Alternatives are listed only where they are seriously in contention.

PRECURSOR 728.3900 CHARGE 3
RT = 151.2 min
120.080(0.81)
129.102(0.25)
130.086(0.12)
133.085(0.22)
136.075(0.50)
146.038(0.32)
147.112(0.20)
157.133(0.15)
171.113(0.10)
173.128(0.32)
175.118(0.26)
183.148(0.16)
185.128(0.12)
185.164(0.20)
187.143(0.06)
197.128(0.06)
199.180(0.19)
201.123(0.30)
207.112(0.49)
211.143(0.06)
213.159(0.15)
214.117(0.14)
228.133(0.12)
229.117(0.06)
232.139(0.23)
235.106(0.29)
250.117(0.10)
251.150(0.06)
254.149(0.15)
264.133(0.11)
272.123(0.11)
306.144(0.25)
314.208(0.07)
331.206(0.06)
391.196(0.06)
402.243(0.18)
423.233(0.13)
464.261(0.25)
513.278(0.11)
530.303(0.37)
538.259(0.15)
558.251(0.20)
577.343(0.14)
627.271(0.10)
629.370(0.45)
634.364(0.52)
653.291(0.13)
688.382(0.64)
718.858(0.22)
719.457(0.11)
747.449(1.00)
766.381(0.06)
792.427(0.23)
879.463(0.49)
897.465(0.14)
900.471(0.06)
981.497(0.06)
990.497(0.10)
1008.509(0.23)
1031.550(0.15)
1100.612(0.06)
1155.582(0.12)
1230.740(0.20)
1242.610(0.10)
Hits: {"[Carbamyl]-AVLHLGLPPSFESYVQAVGR": "firm, 99%"}
Formula: C100H155N27O28 | Monoisotopic mass: 2182.1535 Da | Matched intensity: 63% | Backbone bonds with an ion: 16 of 19 | Protein: ATP-dependent DNA helicase Q4 (RECQL4, O94761) | Protein positions: 785-804 | Neutral mass: 2182.148 Da
What each peak is: 120.08 = imm F; 136.08 = imm Y; 171.11 = internal LG; 175.12 = y1; 183.15 = internal LP-CO; 185.16 = internal VL-CO; 207.11 = internal SF-CO; 211.14 = internal LP; 213.16 = internal VL; 214.12 = b2; 228.13 = internal VQ; 232.14 = y2; 235.11 = internal SF; 251.15 = internal LH; 331.21 = y3; 391.20 = internal YVQ; 402.24 = y4; 464.26 = b4; 513.28 = y5-NH3; 530.30 = y5; 558.25 = internal PPSFE; 577.34 = b5; 629.37 = y6; 634.36 = b6; 718.86 = y13++; 719.46 = a7; 747.45 = b7; 792.43 = y7; 879.46 = y8; 990.50 = y9-H2O; 1008.51 = y9; 1155.58 = y10; 1242.61 = y11

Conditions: In terms of species, the sample is from Homo sapiens. Conditions of this sample: run type: fraction series; strain: HEK293; material: cells; dose: 1 mg peptide; fraction: 03. Proteins were digested with trypsin. Fragmentation was carried out by HCD.